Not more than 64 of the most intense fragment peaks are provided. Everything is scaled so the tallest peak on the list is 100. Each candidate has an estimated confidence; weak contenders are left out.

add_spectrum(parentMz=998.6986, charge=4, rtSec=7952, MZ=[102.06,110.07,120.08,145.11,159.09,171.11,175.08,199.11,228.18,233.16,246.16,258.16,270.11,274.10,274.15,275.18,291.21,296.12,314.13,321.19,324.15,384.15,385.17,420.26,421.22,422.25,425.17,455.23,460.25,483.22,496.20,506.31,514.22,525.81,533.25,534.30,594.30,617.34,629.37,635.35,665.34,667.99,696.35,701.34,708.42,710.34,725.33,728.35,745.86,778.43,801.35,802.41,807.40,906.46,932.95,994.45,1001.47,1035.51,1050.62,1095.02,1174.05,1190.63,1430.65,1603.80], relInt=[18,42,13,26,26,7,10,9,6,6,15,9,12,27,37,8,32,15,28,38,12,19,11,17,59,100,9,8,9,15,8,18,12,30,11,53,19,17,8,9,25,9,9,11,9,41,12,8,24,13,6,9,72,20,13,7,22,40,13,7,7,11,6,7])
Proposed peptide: [iTRAQ4plex]-EFITGDVEPTDAESAWHS[Phospho]ENEEEDK[iTRAQ4plex]LAGDMK[iTRAQ4plex] - 0.95
PTMs: an iTRAQ 4-plex tag on the N-terminus, phosphorylation on S18, an iTRAQ 4-plex tag on K25 and an iTRAQ 4-plex tag on K31
Calculated monoisotopic mass: 3990.7720 Da
Mass error: -1.7 ppm
Cleavages seen: 13 of 30
From protein: Nucleosome assembly protein 1-like 4 (Nap1l4, Q78ZA7)
Location: 108-138
Species: Mus musculus
Measured neutral mass: 3990.765 Da
Peak assignments:
291.21: y1
422.25: y2
594.30: y4
665.34: y5
778.43: y6
1050.62: y7
525.81: y7++
274.15: b1
421.22: b2
534.30: b3
635.35: b4
807.40: b6
906.46: b7
1035.51: b8
932.95: y14-H3PO4++
1001.47: y15-H3PO4++
617.34: b4-H2O
246.16: a1
506.31: a3
171.11: internal PT-CO
199.11: internal PT
274.10: internal TGD
296.12: internal PTD-H2O
314.13: internal PTD
324.15: internal WH
385.17: internal PTDA
514.22: internal PTDAE
102.06: immonium E
110.07: immonium H
120.08: immonium F
159.09: immonium W
145.11: intact tag

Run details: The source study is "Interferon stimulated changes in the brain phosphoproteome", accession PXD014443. This sample is of Mus musculus origin. Sample conditions: material: primary astrocytes; extract: singly phosphorylated peptides; fraction: 2. Proteolysis was carried out with trypsin. Instrument used: Q Exactive.